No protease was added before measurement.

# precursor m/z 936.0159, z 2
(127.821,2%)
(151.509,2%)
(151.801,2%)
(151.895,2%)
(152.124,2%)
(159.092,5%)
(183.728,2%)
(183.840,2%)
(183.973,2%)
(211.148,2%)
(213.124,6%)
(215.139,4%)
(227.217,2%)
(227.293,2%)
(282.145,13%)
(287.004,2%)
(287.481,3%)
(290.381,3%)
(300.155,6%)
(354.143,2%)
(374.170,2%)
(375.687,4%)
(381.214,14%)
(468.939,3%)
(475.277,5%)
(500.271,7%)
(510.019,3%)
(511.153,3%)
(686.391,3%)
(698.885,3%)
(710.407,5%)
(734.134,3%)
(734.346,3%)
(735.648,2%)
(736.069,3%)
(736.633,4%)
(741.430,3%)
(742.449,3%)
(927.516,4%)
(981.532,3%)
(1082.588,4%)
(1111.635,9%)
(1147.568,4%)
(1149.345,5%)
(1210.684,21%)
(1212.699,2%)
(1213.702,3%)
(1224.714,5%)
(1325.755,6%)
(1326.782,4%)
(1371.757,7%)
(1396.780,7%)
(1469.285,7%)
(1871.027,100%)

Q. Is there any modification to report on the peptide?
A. Yes, acetylation on the N-terminus.

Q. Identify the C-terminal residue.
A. Residue: glutamate (E).

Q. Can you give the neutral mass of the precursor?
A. 1870.017 Da, the result of (m/z minus 1.00728) times 2.

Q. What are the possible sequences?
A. (ac)-AVSVTPIRDTKWLTLE [almost certain, 99%]

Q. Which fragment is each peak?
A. {"475.277": "y4", "1371.757": "y11", "686.391": "y11++", "213.124": "b2 +(ac)-AV", "300.155": "b3 +S", "500.271": "b5 +VT", "710.407": "b7 +PI", "981.532": "b9 +RD", "1082.588": "b10 +T", "1210.684": "b11 +K", "1396.780": "b12 +W", "698.885": "b12++", "282.145": "b3-H2O", "381.214": "b4-H2O", "927.516": "p-NH3++", "1871.027": "p", "159.092": "imm(W)"}

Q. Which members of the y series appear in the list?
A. y4 and y11.